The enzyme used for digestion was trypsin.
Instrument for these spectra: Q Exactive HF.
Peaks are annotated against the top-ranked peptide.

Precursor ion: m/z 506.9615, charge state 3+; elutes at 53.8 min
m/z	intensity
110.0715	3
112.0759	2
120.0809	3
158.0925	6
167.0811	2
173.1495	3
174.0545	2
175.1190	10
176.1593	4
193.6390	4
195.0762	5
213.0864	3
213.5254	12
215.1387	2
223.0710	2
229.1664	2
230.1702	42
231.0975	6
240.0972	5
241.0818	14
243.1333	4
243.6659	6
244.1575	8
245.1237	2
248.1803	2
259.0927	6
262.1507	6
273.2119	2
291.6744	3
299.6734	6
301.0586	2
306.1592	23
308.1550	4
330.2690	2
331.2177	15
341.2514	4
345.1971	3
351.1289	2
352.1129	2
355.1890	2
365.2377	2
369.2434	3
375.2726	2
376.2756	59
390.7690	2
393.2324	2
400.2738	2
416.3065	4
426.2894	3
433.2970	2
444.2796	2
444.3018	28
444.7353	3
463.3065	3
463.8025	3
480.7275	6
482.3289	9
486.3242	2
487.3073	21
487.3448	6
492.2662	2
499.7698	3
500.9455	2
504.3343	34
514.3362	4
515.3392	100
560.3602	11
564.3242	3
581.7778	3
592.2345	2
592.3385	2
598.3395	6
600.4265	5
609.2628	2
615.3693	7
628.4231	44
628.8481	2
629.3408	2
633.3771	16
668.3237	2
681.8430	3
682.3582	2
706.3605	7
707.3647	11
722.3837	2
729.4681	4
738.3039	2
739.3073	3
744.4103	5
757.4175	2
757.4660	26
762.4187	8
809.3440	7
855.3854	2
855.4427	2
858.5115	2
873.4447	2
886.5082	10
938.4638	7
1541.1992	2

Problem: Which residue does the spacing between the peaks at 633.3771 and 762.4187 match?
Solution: Difference 129.0416, in line with glutamate (E) (residue mass 129.0426).

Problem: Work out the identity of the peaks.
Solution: 376.2756 -> y1 +K(+229.16) | 504.3343 -> y2 +Q | 633.3771 -> y3 +E | 762.4187 -> y4 +E | 331.2177 -> b1 +(+229.16)-T | 444.3018 -> b2 +L | 515.3392 -> b3 +A | 628.4231 -> b4 +L | 757.4660 -> b5 +E | 886.5082 -> b6 +E | 486.3242 -> y2-H2O | 487.3073 -> y2-NH3 | 244.1575 -> y2-NH3++ | 615.3693 -> y3-H2O | 744.4103 -> y4-H2O | 873.4447 -> y5-H2O | 426.2894 -> b2-H2O | 416.3065 -> a2 | 487.3448 -> a3 | 600.4265 -> a4 | 729.4681 -> a5 | 858.5115 -> a6 | 215.1387 -> int LE-CO | 231.0975 -> int EE-CO | 241.0818 -> int EE-H2O | 243.1333 -> int LE | 259.0927 -> int EE | 230.1702 -> whole tag

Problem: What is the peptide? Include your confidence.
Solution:
- (+229.16)-TLALEEEQK(+229.16) (confidence 99%)

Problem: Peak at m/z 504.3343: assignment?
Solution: The peak at m/z 504.3343 is assigned to y2, which represents the last 2 residues (QK), charge 1+.